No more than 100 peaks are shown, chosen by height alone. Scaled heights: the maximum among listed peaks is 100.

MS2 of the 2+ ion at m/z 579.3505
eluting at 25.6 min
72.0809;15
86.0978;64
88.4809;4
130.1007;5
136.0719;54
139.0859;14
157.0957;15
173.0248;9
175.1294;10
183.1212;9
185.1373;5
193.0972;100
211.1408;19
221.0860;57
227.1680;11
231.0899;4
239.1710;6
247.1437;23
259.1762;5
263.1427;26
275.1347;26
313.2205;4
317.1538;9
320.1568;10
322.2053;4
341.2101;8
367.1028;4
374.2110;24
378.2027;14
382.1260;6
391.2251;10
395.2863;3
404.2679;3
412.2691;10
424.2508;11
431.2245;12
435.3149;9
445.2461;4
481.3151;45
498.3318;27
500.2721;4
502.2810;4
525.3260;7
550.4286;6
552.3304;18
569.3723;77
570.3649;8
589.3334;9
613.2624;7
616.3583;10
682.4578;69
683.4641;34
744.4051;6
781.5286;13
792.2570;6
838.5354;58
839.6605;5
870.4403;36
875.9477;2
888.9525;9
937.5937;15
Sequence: GYVGVLAPLLR
Confidence: 0.90
Other possibilities: none in contention
Formula: C55H92N14O13 | Calculated mass: 1156.6968 Da | Error: -9.0 ppm | Matched intensity: 65% | Backbone bonds with an ion: 6 of 10 | From protein: Amine oxidase (LOC725007, A0A7M7IS24) | Location: 206-216 | Order not shown by the fragments: G1-Y2, P8-R11
Matched peaks: 72.0809 immonium V | 86.0978 immonium L/I | 136.0719 immonium Y | 157.0957 int VG | 193.0972 a2 | 211.1408 int PL | 221.0860 b2 | 320.1568 b3 | 341.2101 int GVLA | 481.3151 y4-NH3 | 498.3318 y4 | 552.3304 y5-NH3 | 569.3723 y5 | 570.3649 precursor-H2O^2 | 589.3334 b6 | 682.4578 y6 | 683.4641 y6 isotope | 781.5286 y7 | 838.5354 y8 | 937.5937 y9

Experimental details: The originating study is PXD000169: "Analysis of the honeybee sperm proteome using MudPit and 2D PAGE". Species of origin: Apis mellifera. Recorded for this sample: material: sperm; time: adult male, 2-3 weeks after emergence; method: MudPIT, strong cation exchange then C18, Agilent QTOF. Digested with trypsin.